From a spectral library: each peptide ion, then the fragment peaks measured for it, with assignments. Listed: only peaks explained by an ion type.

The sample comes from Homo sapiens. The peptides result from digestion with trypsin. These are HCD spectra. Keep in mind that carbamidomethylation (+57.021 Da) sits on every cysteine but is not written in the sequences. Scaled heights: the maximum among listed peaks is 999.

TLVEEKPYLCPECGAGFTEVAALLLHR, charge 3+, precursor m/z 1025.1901
215.139 650 b2
242.149 82 internal VAA
259.092 80 internal EE
274.122 97 internal LC
312.177 137 y2
314.207 104 b3
387.131 156 internal CPE
425.260 418 y3
515.193 113 internal PECGA
534.239 132 internal PYLC
538.347 107 y4
572.296 128 b5
651.430 344 y5
722.464 460 y6
793.504 999 y7
892.575 607 y8
920.966 124 y17++
1021.600 154 y9
1073.585 357 b9
1122.668 782 y10
1187.594 422 y21++
1233.606 734 b10
1269.733 357 y11
1326.737 788 y12
1454.806 352 y14
1614.848 157 y15
P(correct): 99%